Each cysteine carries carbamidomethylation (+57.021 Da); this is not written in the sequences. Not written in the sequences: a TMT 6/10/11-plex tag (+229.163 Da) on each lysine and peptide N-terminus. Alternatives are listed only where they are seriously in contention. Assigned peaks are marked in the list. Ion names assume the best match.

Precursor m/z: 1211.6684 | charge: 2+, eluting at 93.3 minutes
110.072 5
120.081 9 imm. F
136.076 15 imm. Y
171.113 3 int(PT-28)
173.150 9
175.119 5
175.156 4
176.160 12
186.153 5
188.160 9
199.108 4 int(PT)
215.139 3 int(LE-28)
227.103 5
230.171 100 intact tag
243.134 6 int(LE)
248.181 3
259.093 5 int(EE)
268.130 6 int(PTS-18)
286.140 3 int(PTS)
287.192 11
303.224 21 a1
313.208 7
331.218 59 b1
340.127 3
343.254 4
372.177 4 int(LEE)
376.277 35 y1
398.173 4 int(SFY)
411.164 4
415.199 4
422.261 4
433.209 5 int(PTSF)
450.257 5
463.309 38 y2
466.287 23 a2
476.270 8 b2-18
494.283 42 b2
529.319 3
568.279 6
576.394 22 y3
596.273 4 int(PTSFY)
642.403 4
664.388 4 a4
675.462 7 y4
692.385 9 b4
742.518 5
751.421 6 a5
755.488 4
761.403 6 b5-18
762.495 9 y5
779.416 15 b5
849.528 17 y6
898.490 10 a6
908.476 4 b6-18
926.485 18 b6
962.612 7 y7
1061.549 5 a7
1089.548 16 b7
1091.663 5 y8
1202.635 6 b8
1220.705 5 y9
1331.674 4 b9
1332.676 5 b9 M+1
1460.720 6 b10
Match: TYPTSFYLEEISSVISK (confidence 0.99)
Modified residues: only the fixed ones | Chemical formula: C107[13C]8H178N20[15N]2O34 | Calculated mass: 2421.3085 Da | Matched intensity: 83% | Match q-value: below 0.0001 | Organism: Mus musculus | Residues whose order the peaks leave open: P3-T4

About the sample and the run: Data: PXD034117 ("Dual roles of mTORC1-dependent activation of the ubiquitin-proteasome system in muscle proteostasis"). The specimen is from Mus musculus. Sample details: material: skeletal muscle. Digestion enzyme: trypsin. Data were collected on Q Exactive HF.